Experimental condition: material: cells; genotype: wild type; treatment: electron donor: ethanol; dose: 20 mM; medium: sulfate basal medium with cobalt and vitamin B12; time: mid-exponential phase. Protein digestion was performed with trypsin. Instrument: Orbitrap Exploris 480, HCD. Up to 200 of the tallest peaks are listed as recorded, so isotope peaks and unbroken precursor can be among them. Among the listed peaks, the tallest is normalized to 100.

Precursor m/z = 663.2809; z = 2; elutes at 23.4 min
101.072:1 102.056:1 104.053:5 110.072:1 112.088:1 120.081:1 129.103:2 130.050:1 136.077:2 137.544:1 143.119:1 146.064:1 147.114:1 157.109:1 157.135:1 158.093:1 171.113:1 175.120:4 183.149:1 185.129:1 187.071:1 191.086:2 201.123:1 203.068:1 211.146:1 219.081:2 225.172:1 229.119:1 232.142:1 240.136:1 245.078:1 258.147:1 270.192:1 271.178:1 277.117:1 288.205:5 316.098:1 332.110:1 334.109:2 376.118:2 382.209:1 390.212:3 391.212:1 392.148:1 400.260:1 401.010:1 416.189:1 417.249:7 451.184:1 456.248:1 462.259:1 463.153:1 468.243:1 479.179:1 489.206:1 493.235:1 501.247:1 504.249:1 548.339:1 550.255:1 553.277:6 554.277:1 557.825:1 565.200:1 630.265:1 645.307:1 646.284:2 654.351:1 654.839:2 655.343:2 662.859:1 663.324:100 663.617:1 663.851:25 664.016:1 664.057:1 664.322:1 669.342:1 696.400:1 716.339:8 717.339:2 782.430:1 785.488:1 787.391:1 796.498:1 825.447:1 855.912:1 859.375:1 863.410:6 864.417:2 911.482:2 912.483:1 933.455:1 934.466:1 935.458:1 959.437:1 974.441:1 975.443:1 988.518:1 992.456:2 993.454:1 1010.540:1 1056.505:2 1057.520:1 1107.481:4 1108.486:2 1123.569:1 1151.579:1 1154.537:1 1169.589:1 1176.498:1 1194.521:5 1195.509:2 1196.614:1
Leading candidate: MSDEFYYGTGR (99%)
Molecular formula: C58H80N14O20S
Theoretical neutral mass: 1324.5394 Da
Error: +5.9 ppm
Intensity explained: 27%
Cleavages seen: 9 of 10
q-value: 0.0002
Source protein: Small ribosomal subunit protein uS9 (rpsI, A0A4P6HSB2)
Protein positions: 1-11
Peak identities:
102.056  Imm-E
104.053  Imm-M
112.088  Imm-R-NH3
120.081  Imm-F
136.077  Imm-Y
157.109  y1-H2O
158.093  y1-NH3
175.120  y1
191.086  a2
203.068  int. SD
219.081  b2
232.142  y2
245.078  int. DE
277.117  int. EF
316.098  b3-H2O
332.110  int. SDE
334.109  b3
390.212  y4
391.212  y4 isotope
392.148  int. DEF
463.153  b4
479.179  int. SDEF
553.277  y5
554.277  y5 isotope
716.339  y6
717.339  y6 isotope
863.410  y7
864.417  y7 isotope
974.441  y8-H2O
975.443  y8-H2O isotope
992.456  y8
993.454  y8 isotope
1107.481  y9
1108.486  y9 isotope
1176.498  y10-H2O
1194.521  y10
Apparently also in the isolation window: RIPSIEEYYR (2+), giving b2 270.192, y3 501.247, b7 825.447, b8 988.518, y8 1056.505, b9 1151.579, y9 1169.589